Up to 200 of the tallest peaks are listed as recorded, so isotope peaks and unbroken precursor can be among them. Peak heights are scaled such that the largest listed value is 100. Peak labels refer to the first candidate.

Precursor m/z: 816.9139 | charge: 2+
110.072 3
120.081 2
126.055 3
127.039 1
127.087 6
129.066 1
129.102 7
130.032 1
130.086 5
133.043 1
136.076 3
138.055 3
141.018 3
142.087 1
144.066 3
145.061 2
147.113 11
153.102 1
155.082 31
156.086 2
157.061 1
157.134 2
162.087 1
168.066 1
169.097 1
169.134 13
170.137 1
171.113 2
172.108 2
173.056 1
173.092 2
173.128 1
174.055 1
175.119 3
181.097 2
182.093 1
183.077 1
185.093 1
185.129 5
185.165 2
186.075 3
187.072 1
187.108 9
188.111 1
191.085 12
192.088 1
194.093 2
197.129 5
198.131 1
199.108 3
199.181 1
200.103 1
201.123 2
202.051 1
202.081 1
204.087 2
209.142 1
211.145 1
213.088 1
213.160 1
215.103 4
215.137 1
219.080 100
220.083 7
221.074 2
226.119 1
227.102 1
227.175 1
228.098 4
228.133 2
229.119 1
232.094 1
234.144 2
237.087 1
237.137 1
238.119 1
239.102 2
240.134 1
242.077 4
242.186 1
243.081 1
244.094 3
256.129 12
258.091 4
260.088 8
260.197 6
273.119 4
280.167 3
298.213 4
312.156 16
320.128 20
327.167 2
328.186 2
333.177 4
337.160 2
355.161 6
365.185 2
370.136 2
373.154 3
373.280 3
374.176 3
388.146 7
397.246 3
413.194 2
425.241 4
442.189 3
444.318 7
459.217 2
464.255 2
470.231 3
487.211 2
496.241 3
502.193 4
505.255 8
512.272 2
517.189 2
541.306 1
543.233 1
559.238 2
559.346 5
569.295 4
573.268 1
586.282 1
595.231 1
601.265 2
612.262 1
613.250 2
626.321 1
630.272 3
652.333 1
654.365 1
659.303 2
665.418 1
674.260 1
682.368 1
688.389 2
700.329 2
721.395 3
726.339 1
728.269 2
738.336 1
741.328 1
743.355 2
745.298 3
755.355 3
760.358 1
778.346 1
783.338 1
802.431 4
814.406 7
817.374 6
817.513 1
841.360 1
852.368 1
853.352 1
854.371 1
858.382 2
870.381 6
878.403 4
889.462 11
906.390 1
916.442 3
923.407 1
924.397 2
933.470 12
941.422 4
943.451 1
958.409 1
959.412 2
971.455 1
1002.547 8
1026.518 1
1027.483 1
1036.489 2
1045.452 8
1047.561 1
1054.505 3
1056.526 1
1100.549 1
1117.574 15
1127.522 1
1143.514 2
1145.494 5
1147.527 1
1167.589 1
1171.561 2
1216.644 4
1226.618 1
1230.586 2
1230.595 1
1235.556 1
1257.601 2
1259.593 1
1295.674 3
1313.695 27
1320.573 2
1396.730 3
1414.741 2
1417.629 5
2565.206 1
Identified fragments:
- 219.08: b2+
- 155.08: b2-CH4SO+
- 1313.70: y12+
- 320.13: b3+
- 312.16: PVD internal
- 1117.57: y10+
- 169.13: PV-CO internal
- 256.13: b3-CH4SO+
- 191.09: a2+
- 147.11: y1+
- 889.46: y8+
- 187.11: VD-CO internal
- 1002.55: y9+
- 444.32: y4+
- 129.10: y1-H2O+
- 220.08: b2+ isotope
- 260.20: y2+
- 130.09: y1-NH3+
- 185.13: AL internal
- 197.13: PV internal
- 559.35: y5+
- 215.10: VD internal
- 802.43: y7+
- 425.24: PVDL internal
- 1216.64: y11+
- 298.21: ALL internal
- 373.28: y3+
- 244.09: NE internal
- 1396.73: y13-H2O+
- 199.11: TP internal
- 1295.67: y12-H2O+
- 157.13: AL-CO internal
- 328.19: VDL internal
- 688.39: y6+
- 171.11: TP-CO internal
- 201.12: LS internal
- 512.27: PVDLS internal
- 173.09: AT internal
- 1414.74: y13+
- 156.09: b2-CH4SO+ isotope
- 181.10: TP-H2O internal
- 229.12: DL internal
- 199.18: LL-CO internal
- 1100.55: y10-NH3+
- 227.18: LL internal
- 242.19: y2-H2O+
- 202.08: SN internal
- 188.11: VD-CO internal isotope
- 170.14: PV-CO internal isotope
- 173.13: LS-CO internal
- 198.13: PV internal isotope
- 192.09: a2+ isotope
- 187.07: DA internal
Top candidate: M[Oxidation]ATPVDLSNEDALLK
ID confidence: very high
Modified residues: oxidation on M1
Cleavages seen: 13 of 14
Protein match: T-complex protein 1 subunit delta (LOC118281587, A0A2H1V5C0)
Position in protein: 144-158
Species: Spodoptera frugiperda
Residues the ladder does not order: M1-A2

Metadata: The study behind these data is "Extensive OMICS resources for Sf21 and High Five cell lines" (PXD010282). Species in the dataset: Spodoptera frugiperda and Trichoplusia ni. Recorded for this sample: strain: Sf21; material: cells; extract: tryptic peptides, high pH reversed-phase prefractionated; method: MaxQuant Andromeda peak list, HCD FTMS. Peptides were generated by digestion with trypsin. Processing: isotope clusters collapsed and converted to charge 1; other peaks left as measured.